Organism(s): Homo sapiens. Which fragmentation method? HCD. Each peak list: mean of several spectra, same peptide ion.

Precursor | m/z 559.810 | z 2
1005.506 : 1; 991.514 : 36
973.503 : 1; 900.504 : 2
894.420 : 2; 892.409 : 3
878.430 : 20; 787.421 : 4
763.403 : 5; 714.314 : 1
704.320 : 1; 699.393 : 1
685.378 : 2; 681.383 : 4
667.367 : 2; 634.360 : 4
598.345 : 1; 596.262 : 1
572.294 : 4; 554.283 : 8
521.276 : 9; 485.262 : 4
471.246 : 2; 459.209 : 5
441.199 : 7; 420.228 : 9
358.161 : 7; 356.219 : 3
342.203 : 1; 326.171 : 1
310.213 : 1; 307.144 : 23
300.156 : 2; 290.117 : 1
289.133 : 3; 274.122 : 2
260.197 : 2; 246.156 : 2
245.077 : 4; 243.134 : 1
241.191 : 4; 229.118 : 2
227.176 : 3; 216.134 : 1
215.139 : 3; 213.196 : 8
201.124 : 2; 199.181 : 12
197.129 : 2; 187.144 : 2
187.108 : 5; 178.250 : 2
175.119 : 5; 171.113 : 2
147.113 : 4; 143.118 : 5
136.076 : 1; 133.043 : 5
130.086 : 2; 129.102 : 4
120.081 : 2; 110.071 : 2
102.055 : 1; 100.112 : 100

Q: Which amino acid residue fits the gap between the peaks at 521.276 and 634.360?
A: The residue matching the gap of 113.084 is leucine or isoleucine (L/I), residue mass 113.084.

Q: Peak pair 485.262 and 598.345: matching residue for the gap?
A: That is a gap of 113.083, so it matches leucine or isoleucine (L/I) (residue mass 113.084).

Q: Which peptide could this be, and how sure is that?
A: ILEELTLC[+57.0215]K
ID confidence: secure

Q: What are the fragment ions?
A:
- imm(E), 102.055
- y1-H2O+, 129.102
- y1-NH3+, 130.086
- imm(C(cam)), 133.043
- y1+, 147.113
- a2+, 199.181
- b2+, 227.176
- y2-H2O+, 289.133
- y2-NH3+, 290.117
- y2+, 307.144
- b3+, 356.219
- y3+, 420.228
- b4+, 485.262
- y4+, 521.276
- b5+, 598.345
- y5+, 634.360
- b6-H2O+, 681.383
- b6+, 699.393
- y6+, 763.403

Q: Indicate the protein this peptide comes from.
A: Keratin, type I cytoskeletal 40 (KRT40, Q6A162), residues 198 to 206.

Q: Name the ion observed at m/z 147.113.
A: You are looking at y1+ at m/z 147.113, which corresponds to the last residue (K), charge 1+.

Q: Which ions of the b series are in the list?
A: b2, b3, b4, b5 and b6.